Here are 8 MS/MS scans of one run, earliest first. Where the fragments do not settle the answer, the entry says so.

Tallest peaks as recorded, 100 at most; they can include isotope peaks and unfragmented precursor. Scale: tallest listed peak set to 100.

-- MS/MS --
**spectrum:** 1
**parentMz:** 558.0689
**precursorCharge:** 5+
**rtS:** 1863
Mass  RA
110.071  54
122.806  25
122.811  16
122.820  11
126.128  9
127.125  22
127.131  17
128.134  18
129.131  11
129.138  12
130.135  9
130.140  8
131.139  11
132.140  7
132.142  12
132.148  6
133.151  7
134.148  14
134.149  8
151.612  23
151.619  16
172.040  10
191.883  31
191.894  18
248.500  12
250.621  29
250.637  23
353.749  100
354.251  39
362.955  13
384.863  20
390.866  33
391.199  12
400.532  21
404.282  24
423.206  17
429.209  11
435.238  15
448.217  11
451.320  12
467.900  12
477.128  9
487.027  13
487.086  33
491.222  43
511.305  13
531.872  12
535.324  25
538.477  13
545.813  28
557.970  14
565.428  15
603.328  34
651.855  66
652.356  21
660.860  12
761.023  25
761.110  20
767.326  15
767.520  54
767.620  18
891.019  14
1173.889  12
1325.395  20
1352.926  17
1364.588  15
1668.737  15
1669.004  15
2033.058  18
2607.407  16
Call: (+304.21)-VMHTQC(+57.02)HSTPDS(+79.97)AEDVRK(+304.21)
ID confidence: 90%
Could also be: none in contention
Elemental formula: C100[13C]14H187N30[15N]4O40PS2
Protein match: Alpha-2-HS-glycoprotein (Ahsg, P29699)
Residues: 127-144
Measured neutral mass: 2785.308 Da
Order not fixed by the main ion series: H3-S8, T9-S12, A13-D15, V16-R17
What each peak is: imm(H) = 110.071, tag reporter = 126.128, tag reporter = 127.125, tag reporter = 127.131, tag reporter = 128.134, tag reporter = 129.131, tag reporter = 129.138, tag reporter = 130.135, tag reporter = 130.140, tag reporter = 131.139, tag reporter = 132.140, tag reporter = 132.142, tag reporter = 132.148, tag reporter = 133.151, tag reporter = 134.148, tag reporter = 134.149, y3++ = 353.749, y3++ isotope = 354.251, b1+ = 404.282, b8+++ = 429.209, y1+ = 451.320, y6++ = 511.305, b2+ = 535.324, parent-H3PO4^5 = 538.477, y7-H3PO4++ = 545.813, y8-H3PO4++ = 603.328, y9-H3PO4++ = 651.855, y9-H3PO4++ isotope = 652.356

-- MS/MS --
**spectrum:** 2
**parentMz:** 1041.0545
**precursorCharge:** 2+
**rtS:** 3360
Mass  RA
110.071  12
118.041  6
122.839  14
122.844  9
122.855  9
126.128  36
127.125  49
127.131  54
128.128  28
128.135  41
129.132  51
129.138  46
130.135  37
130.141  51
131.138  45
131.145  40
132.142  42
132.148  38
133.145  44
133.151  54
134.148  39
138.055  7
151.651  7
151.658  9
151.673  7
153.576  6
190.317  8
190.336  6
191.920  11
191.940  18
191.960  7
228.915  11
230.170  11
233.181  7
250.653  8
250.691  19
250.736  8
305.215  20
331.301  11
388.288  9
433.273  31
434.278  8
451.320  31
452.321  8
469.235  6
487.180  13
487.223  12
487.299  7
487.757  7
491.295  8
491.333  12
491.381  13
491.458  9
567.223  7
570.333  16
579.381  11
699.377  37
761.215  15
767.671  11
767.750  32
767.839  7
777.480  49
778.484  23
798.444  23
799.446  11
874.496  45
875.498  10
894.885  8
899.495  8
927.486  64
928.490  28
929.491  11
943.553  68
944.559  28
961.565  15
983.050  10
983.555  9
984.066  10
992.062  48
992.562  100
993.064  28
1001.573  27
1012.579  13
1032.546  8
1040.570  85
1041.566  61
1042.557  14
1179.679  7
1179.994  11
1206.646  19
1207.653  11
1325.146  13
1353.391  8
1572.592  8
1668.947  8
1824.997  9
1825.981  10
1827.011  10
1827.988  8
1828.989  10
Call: (+304.21)-QHEVEIPS(+79.97)PTQK(+304.21)
ID confidence: 99%
Could also be: none in contention
Elemental formula: C76[13C]14H148N19[15N]4O30P
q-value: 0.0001
Protein match: 3',5'-cyclic-AMP phosphodiesterase 4D (Pde4d, Q01063)
Residues: 280-291
Measured neutral mass: 2080.094 Da
Order not fixed by the main ion series: I6-S8, P9-T10
What each peak is: imm(H) = 110.071, tag reporter = 126.128, tag reporter = 127.125, tag reporter = 127.131, tag reporter = 128.128, tag reporter = 128.135, tag reporter = 129.132, tag reporter = 129.138, tag reporter = 130.135, tag reporter = 130.141, tag reporter = 131.138, tag reporter = 131.145, tag reporter = 132.142, tag reporter = 132.148, tag reporter = 133.145, tag reporter = 133.151, tag reporter = 134.148, tag ion = 305.215, b1+ = 433.273, b1+ isotope = 434.278, y1+ = 451.320, y1+ isotope = 452.321, b2+ = 570.333, y2+ = 579.381, b3+ = 699.377, y4+ = 777.480, y4+ isotope = 778.484, b4+ = 798.444, b4+ isotope = 799.446, a5+ = 899.495, b5+ = 927.486, b5+ isotope = 928.490, b5+ 2nd isotope = 929.491, y6-H3PO4+ = 943.553, y6-H3PO4+ isotope = 944.559, parent-H3PO4++ = 992.062, parent-H3PO4++ isotope = 992.562, parent-H3PO4++ 2nd isotope = 993.064, parent-NH3++ = 1032.546, b8-H3PO4+ = 1206.646, b8-H3PO4+ isotope = 1207.653

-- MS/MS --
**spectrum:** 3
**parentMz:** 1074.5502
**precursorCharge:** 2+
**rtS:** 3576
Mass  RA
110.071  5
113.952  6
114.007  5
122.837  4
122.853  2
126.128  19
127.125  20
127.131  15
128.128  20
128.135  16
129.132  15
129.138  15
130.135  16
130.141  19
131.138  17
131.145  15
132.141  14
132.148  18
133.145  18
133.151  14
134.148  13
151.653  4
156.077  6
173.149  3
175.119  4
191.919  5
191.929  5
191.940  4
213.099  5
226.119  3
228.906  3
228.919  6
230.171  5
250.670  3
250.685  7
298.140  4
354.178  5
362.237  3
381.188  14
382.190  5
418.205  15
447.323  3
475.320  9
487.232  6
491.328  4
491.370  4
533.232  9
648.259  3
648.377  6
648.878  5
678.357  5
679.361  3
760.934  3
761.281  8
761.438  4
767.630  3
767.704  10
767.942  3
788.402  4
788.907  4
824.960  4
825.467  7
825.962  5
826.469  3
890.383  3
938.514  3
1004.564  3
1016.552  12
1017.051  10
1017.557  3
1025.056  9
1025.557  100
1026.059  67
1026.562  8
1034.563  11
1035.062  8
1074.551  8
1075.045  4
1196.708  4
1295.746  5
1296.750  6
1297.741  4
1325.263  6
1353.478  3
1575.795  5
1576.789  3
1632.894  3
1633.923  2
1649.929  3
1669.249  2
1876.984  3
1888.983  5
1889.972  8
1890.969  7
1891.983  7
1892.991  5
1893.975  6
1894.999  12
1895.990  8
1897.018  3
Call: (+304.21)-GLPS(+79.97)K(+304.21)SLEDDNER
ID confidence: 50%
Could also be: (+304.21)-GLPSK(+304.21)S(+79.97)LEDDNER, 45%
The site of the modification is ambiguous.
Protein match: ERC protein 2 (Erc2, Q6PH08)
Residues: 316-328
Measured neutral mass: 2147.086 Da
What each peak is for the first candidate: tag reporter = 126.128, tag reporter = 127.125, tag reporter = 127.131, tag reporter = 128.128, tag reporter = 128.135, tag reporter = 129.132, tag reporter = 129.138, tag reporter = 130.135, tag reporter = 130.141, tag reporter = 131.138, tag reporter = 131.145, tag reporter = 132.141, tag reporter = 132.148, tag reporter = 133.145, tag reporter = 133.151, tag reporter = 134.148, y1+ = 175.119, b1+ = 362.237, y3+ = 418.205, a2+ = 447.323, b2+ = 475.320, y4+ = 533.232, y5+ = 648.259, y11-H3PO4++ = 788.402, y11-H3PO4++ isotope = 788.907, y7+ = 890.383, parent-H3PO4++ = 1025.557, parent-H3PO4++ isotope = 1026.059, parent-H3PO4++ 2nd isotope = 1026.562, parent++ = 1074.551, parent++ isotope = 1075.045, y11-H3PO4+ = 1575.795, y11-H3PO4+ isotope = 1576.789

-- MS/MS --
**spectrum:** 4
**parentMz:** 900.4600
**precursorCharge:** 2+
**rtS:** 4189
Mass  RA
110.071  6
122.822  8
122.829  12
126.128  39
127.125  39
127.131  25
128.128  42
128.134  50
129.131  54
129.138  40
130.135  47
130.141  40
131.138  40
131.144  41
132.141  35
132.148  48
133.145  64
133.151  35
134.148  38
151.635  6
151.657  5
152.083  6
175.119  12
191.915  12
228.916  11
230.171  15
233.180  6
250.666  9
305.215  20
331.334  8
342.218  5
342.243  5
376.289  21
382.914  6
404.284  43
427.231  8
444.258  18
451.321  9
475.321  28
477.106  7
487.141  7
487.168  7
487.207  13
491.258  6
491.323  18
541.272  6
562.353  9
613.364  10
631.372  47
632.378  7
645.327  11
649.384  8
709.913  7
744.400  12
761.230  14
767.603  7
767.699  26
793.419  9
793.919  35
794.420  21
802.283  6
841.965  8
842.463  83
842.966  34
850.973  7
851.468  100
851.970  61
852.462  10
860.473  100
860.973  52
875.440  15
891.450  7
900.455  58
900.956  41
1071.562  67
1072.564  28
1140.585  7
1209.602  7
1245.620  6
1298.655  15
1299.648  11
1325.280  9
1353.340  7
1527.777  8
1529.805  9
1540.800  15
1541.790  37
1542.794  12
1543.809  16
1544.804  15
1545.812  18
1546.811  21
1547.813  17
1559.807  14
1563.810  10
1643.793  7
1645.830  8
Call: (+304.21)-VASS(+79.97)PVMVSNPATR
ID confidence: 99%
Could also be: none in contention
Elemental formula: C67[13C]7H128N19[15N]2O26PS
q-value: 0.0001
Protein match: Host cell factor 1 (Hcfc1, Q61191)
Residues: 595-608
Measured neutral mass: 1798.905 Da
Order not fixed by the main ion series: P5-V6, S9-N10, P11-T13
What each peak is: tag reporter = 126.128, tag reporter = 127.125, tag reporter = 127.131, tag reporter = 128.128, tag reporter = 128.134, tag reporter = 129.131, tag reporter = 129.138, tag reporter = 130.135, tag reporter = 130.141, tag reporter = 131.138, tag reporter = 131.144, tag reporter = 132.141, tag reporter = 132.148, tag reporter = 133.145, tag reporter = 133.151, tag reporter = 134.148, y1+ = 175.119, tag ion = 305.215, a1+ = 376.289, b1+ = 404.284, y4-NH3+ = 427.231, y4+ = 444.258, b2+ = 475.321, y5-NH3+ = 541.272, b3+ = 562.353, b4-H3PO4+ = 631.372, b4-H3PO4+ isotope = 632.378, y6+ = 645.327, y7+ = 744.400, parent-H3PO4++ = 851.468, parent-H3PO4++ isotope = 851.970, y8+ = 875.440, parent-H2O++ = 891.450, parent++ = 900.455, parent++ isotope = 900.956, y10+ = 1071.562, y10+ isotope = 1072.564, y11-H3PO4+ = 1140.585, y13-H3PO4+ = 1298.655, y13-H3PO4+ isotope = 1299.648

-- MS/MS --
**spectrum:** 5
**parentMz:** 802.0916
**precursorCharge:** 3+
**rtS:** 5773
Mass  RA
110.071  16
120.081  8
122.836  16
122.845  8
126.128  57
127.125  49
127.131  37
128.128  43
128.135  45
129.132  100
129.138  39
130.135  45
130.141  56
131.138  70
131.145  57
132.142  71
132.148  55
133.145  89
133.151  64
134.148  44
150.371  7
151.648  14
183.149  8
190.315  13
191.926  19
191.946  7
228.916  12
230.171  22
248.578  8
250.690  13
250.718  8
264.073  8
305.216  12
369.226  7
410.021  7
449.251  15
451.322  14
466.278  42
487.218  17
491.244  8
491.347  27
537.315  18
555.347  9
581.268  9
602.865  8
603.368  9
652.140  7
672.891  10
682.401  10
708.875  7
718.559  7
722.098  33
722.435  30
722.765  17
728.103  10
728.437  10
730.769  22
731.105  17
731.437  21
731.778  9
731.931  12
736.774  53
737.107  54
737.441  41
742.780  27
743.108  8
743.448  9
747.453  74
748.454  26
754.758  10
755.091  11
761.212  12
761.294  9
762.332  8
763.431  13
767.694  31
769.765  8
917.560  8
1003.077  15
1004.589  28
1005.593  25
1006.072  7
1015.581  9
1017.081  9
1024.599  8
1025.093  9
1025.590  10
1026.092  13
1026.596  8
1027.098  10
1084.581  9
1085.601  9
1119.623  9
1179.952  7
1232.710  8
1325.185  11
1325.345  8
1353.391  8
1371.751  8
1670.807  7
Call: (+304.21)-K(+304.21)TS(+79.97)S(+79.97)LDSAVPIAPPPR
ID confidence: 80%
Could also be: (+304.21)-K(+304.21)T(+79.97)SS(+79.97)LDSAVPIAPPPR, 15%
The site of the modification is ambiguous.
Protein match: E3 ubiquitin-protein ligase SH3RF1 (Sh3rf1, Q69ZI1)
Residues: 802-817
Measured neutral mass: 2403.253 Da
What each peak is for the first candidate: tag reporter = 126.128, tag reporter = 127.125, tag reporter = 127.131, tag reporter = 128.128, tag reporter = 128.135, tag reporter = 129.132, tag reporter = 129.138, tag reporter = 130.135, tag reporter = 130.141, tag reporter = 131.138, tag reporter = 131.145, tag reporter = 132.142, tag reporter = 132.148, tag reporter = 133.145, tag reporter = 133.151, tag reporter = 134.148, tag ion = 305.216, y3+ = 369.226, y4-NH3+ = 449.251, y4+ = 466.278, y5+ = 537.315, y7+ = 747.453, y7+ isotope = 748.454, y9+ = 917.560, y10+ = 1004.589, y10+ isotope = 1005.593, y11+ = 1119.623, y12+ = 1232.710

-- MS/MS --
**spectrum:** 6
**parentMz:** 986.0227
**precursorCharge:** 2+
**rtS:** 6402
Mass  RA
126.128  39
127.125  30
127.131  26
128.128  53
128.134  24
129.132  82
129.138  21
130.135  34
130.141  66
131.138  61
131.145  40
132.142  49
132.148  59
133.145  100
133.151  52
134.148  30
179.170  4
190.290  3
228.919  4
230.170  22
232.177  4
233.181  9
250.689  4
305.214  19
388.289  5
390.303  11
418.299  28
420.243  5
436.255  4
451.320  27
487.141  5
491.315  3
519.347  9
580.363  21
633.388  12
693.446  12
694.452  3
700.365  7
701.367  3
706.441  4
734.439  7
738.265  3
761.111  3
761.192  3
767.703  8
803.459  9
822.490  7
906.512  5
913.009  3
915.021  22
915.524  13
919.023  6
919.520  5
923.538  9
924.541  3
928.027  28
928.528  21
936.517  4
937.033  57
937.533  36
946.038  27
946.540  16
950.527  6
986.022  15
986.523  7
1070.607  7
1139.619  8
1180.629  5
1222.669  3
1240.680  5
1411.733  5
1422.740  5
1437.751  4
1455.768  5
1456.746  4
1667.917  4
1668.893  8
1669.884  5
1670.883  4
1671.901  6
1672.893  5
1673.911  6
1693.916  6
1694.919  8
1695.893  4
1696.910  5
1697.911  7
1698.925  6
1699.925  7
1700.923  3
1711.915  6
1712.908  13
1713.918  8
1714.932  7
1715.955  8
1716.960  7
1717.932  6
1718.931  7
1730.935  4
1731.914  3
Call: (+304.21)-LTNTS(+79.97)FTEIEK(+304.21)
ID confidence: 98%
Could also be: none in contention
Elemental formula: C72[13C]14H142N15[15N]4O30P
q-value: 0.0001
Protein match: ADP-ribosylation factor GTPase-activating protein 3 (Arfgap3, Q9D8S3)
Residues: 237-247
Measured neutral mass: 1970.031 Da
Order not fixed by the main ion series: none
What each peak is: tag reporter = 126.128, tag reporter = 127.125, tag reporter = 127.131, tag reporter = 128.128, tag reporter = 128.134, tag reporter = 129.132, tag reporter = 129.138, tag reporter = 130.135, tag reporter = 130.141, tag reporter = 131.138, tag reporter = 131.145, tag reporter = 132.142, tag reporter = 132.148, tag reporter = 133.145, tag reporter = 133.151, tag reporter = 134.148, tag ion = 305.214, a1+ = 390.303, b1+ = 418.299, y1+ = 451.320, b2+ = 519.347, y2+ = 580.363, b3+ = 633.388, y3+ = 693.446, y3+ isotope = 694.452, a4+ = 706.441, b4+ = 734.439, b5-H3PO4+ = 803.459, y4+ = 822.490, y5-NH3+ = 906.512, y5+ = 923.538, y5+ isotope = 924.541, parent-H3PO4++ = 937.033, parent-H3PO4++ isotope = 937.533, b6-H3PO4+ = 950.527, parent++ = 986.022, parent++ isotope = 986.523, y6+ = 1070.607, y7-H3PO4+ = 1139.619, b8-H3PO4+ = 1180.629, y8-H3PO4+ = 1240.680, b10-H3PO4+ = 1422.740, y10-H3PO4+ = 1455.768

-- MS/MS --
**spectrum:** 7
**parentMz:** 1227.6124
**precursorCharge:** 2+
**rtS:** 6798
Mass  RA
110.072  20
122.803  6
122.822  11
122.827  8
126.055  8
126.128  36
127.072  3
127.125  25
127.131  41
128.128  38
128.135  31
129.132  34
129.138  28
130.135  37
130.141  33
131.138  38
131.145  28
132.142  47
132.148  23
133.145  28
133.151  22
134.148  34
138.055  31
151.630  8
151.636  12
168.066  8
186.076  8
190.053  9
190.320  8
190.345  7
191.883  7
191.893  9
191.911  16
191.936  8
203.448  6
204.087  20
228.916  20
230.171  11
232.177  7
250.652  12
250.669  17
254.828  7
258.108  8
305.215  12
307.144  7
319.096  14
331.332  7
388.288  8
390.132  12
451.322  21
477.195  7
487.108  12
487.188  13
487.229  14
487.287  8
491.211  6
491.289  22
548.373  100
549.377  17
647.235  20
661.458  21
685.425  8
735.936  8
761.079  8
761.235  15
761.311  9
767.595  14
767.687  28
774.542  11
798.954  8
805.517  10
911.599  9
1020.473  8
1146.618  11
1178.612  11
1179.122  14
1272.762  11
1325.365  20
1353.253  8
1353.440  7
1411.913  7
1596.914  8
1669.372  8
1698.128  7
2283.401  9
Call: (+42.01)-M(+15.99)EAQELGS(+79.97)PTPTYHLLPK(+304.21)
ID confidence: 95%
Could also be: none in contention
Elemental formula: C100[13C]7H170N23[15N]2O36PS
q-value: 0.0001
Protein match: Y+L amino acid transporter 2 (Slc7a6, Q8BGK6)
Residues: 1-18
Measured neutral mass: 2453.210 Da
Order not fixed by the main ion series: Q4-E5, L6-S8, P9-T10, P11-Y13
What each peak is: imm(H) = 110.072, tag reporter = 126.128, tag reporter = 127.125, tag reporter = 127.131, tag reporter = 128.128, tag reporter = 128.135, tag reporter = 129.132, tag reporter = 129.138, tag reporter = 130.135, tag reporter = 130.141, tag reporter = 131.138, tag reporter = 131.145, tag reporter = 132.142, tag reporter = 132.148, tag reporter = 133.145, tag reporter = 133.151, tag reporter = 134.148, b1+ = 190.053, tag ion = 305.215, b2+ = 319.096, b3+ = 390.132, y1+ = 451.322, y2+ = 548.373, y2+ isotope = 549.377, b5+ = 647.235, y3+ = 661.458, y10++ = 735.936, y4+ = 774.542, y12-H3PO4++ = 798.954, y5+ = 911.599, parent-H3PO4++ = 1178.612, parent-H3PO4++ isotope = 1179.122, y8+ = 1272.762, y12-H3PO4+ = 1596.914

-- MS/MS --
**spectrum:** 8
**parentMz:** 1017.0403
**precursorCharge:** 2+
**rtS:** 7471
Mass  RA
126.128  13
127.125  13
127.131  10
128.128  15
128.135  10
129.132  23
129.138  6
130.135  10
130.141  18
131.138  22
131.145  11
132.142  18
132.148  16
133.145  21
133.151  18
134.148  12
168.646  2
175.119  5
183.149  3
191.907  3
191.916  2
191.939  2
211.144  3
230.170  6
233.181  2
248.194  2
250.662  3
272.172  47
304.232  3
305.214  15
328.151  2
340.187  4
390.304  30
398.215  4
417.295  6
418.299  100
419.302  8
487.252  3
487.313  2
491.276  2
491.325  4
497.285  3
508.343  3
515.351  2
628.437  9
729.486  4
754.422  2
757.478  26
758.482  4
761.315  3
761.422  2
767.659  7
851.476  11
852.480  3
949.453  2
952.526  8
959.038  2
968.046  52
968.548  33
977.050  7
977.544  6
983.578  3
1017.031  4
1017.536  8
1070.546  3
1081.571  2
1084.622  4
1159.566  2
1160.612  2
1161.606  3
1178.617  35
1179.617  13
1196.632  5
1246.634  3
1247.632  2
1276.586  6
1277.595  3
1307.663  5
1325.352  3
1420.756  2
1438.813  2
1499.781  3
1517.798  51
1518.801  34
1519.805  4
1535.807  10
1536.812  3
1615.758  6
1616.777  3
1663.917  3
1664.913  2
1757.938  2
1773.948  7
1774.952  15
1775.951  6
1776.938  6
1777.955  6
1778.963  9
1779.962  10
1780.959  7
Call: (+304.21)-LPLEPETPGSLVGS(+79.97)PR
ID confidence: 99%
Could also be: none in contention
Elemental formula: C81[13C]7H147N20[15N]2O30P
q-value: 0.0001
Measured neutral mass: 2032.066 Da
Order not fixed by the main ion series: P5-E6, P8-L11, V12-S14
What each peak is: tag reporter = 126.128, tag reporter = 127.125, tag reporter = 127.131, tag reporter = 128.128, tag reporter = 128.135, tag reporter = 129.132, tag reporter = 129.138, tag reporter = 130.135, tag reporter = 130.141, tag reporter = 131.138, tag reporter = 131.145, tag reporter = 132.142, tag reporter = 132.148, tag reporter = 133.145, tag reporter = 133.151, tag reporter = 134.148, y1+ = 175.119, int(PL-CO) = 183.149, int(PL) = 211.144, y2+ = 272.172, tag ion = 305.214, int(PET) = 328.151, int(PLE) = 340.187, a1+ = 390.304, y4-H3PO4+ = 398.215, b1+ = 418.299, b1+ isotope = 419.302, y5-H3PO4+ = 497.285, b2+ = 515.351, b3+ = 628.437, a4+ = 729.486, y8-H3PO4+ = 754.422, b4+ = 757.478, b4+ isotope = 758.482, y9-H3PO4+ = 851.476, y9-H3PO4+ isotope = 852.480, y9+ = 949.453, y10-H3PO4+ = 952.526, parent-H3PO4++ = 968.046, parent-H3PO4++ isotope = 968.548, b6+ = 983.578, parent++ = 1017.031, parent++ isotope = 1017.536, y11-H3PO4+ = 1081.571, b7+ = 1084.622, y12-H3PO4+ = 1178.617, y12-H3PO4+ isotope = 1179.617, y12+ = 1276.586, y12+ isotope = 1277.595, y13-H3PO4+ = 1307.663, y14-H3PO4+ = 1420.756, b11+ = 1438.813, y15-H3PO4+ = 1517.798, y15-H3PO4+ isotope = 1518.801, y15-H3PO4+ 2nd isotope = 1519.805, b14-H3PO4+ = 1663.917, b14-H3PO4+ isotope = 1664.913

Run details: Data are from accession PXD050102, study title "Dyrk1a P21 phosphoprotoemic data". The sample was prepared from Mus musculus. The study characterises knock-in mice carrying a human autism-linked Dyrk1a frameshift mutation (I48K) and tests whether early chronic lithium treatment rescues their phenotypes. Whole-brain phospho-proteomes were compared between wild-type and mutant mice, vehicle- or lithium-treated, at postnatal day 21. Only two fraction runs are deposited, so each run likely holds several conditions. Recorded for this sample: material: whole brain; time: postnatal day 21; extract: phosphopeptide immunoaffinity enrichment. The digesting enzyme was trypsin. The measurements used Orbitrap Fusion as the mass spectrometer and HCD for fragmentation.